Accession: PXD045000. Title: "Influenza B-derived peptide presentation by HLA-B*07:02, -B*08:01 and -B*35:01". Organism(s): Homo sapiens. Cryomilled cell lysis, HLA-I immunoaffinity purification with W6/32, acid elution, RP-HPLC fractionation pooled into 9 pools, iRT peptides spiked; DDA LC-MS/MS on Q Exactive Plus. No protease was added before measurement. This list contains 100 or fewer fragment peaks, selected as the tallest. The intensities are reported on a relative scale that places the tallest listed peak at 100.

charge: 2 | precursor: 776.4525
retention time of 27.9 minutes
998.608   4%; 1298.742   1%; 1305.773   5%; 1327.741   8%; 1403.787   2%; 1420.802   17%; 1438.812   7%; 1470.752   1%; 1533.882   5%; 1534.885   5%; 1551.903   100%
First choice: RPRNVPVITGSKDL (weak, 60%)
Neutral mass: 1550.890 Da
Assignments: [(1298.742, "y12+"), (1305.773, "b12+"), (1403.787, "b13-NH3+"), (1420.802, "b13+"), (1551.903, "precursor+")]